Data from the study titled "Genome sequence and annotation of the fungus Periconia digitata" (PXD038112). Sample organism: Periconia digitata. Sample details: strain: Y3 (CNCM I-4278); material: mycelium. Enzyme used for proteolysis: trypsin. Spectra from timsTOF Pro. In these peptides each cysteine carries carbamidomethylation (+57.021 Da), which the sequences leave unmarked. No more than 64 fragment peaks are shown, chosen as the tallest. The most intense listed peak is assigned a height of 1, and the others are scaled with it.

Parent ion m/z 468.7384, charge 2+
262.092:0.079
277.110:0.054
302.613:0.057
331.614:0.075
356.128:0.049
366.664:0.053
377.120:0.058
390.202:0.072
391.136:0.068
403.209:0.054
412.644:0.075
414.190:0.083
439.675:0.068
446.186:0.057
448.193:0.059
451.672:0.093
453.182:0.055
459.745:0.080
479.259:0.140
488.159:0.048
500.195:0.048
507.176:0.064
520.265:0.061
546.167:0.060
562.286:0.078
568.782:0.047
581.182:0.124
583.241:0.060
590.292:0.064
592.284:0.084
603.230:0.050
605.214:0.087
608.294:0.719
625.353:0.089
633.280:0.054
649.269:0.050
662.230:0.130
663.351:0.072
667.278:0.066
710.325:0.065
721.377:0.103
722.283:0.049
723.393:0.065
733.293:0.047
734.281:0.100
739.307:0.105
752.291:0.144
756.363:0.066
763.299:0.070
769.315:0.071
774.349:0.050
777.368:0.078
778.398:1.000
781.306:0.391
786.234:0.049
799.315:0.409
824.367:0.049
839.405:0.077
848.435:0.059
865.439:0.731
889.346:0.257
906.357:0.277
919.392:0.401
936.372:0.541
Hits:
- ASGLEFANK, probability 99%
Mods: none; Calculated monoisotopic mass: 935.4712 Da; Precursor mass error: -9.6 ppm; Explained intensity: 23%; Cleavages seen: 4 of 8; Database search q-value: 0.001; Protein match: Endonuclease (PDIGIT_LOCUS7588, A0A9W4UGE3); Location: 292-300; Taxon: Periconia digitata; Stretches of unproven order: A1-S2, F6-K9
Fragment matches:
m/z 479.26: y(4)
m/z 608.29: y(5)
m/z 721.38: y(6)
m/z 778.40: y(7)